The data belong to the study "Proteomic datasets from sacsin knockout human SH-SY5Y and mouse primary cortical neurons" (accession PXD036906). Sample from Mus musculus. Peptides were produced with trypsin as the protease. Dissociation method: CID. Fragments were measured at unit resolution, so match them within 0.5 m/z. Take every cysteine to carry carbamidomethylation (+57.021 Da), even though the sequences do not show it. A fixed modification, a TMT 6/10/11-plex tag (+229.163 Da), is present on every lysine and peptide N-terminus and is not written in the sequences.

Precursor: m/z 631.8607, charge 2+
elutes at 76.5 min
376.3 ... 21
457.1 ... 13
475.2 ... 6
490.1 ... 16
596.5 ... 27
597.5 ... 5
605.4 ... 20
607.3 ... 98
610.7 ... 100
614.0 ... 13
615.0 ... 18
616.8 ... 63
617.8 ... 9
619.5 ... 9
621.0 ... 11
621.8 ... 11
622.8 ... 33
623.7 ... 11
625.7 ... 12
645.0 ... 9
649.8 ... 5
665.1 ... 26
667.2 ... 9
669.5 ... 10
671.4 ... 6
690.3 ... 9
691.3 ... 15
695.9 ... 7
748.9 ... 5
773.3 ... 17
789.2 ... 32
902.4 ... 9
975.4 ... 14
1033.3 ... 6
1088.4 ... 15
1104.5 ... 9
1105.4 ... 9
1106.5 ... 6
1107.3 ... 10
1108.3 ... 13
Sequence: MESLVWIR
ID confidence: 0.99
PTMs: only the fixed ones; Formula: C55[13C]4H96N13[15N]O14S; Error: +1.0 ppm; Bond coverage: 6 of 7; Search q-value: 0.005; Protein: D-ribitol-5-phosphate cytidylyltransferase (Crppa, Q5RJG7); Protein positions: 384-391; Protein's organism: Mus musculus; Precursor neutral mass: 1261.707 Da
Fragment matches:
m/z 457.1: y(3)-NH3+
m/z 490.1: b(2)+
m/z 622.8: parent-H2O++
m/z 690.3: b(4)+
m/z 773.3: y(6)+
m/z 789.2: b(5)+
m/z 902.4: y(7)+
m/z 975.4: b(6)+
m/z 1088.4: b(7)+